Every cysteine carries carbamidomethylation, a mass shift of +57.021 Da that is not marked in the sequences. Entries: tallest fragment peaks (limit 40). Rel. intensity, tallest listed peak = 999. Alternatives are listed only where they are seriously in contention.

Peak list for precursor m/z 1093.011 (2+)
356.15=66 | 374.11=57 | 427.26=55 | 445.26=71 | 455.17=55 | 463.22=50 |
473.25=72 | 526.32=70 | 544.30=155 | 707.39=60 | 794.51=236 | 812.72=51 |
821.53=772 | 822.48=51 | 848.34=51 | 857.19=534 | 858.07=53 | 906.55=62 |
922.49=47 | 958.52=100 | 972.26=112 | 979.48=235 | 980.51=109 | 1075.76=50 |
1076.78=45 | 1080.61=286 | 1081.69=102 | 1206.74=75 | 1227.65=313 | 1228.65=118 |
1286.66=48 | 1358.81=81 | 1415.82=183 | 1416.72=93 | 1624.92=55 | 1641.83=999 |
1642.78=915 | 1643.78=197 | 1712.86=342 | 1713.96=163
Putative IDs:
  ELMVAPEGMFTGQSMLCGVK: 99%
Theoretical neutral mass: 2184.0087 Da | Matched intensity: 91% | Protein match: 60S ribosomal protein L2, putative (Tb05.28F8.80, Q57W56) | Precursor neutral mass: 2184.007 Da | Order not shown by the fragments: E1-L2, P6-E7, M15-L16, C17-K20
Explained peaks:
- b3-H2O, 356.15
- b3, 374.11
- b4-H2O, 455.17
- y4, 463.22
- b4, 473.25
- b5-H2O, 526.32
- b5, 544.30
- y6, 707.39
- y7, 794.51
- y15++, 821.53
- y16++, 857.19
- y17++, 906.55
- y8, 922.49
- b9, 958.52
- y18++, 972.26
- y9, 979.48
- y9 isotope, 980.51
- y10, 1080.61
- y10 isotope, 1081.69
- b11, 1206.74
- y11, 1227.65
- y11 isotope, 1228.65
- y12, 1358.81
- y13, 1415.82
- y13 isotope, 1416.72
- y15-NH3, 1624.92
- y15, 1641.83
- y15 isotope, 1642.78
- y16, 1712.86
- y16 isotope, 1713.96

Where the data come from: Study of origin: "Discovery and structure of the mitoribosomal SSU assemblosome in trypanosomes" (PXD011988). Taxonomy: Trypanosoma brucei brucei TREU927. Conditions of this sample: strain: TREU927; material: affinity-purified mitoribosomal small subunit assembly intermediate. Proteins were cut into peptides with trypsin. Source instrument: LTQ Orbitrap Elite. Fragment masses are of low resolution, good to about 0.5 m/z.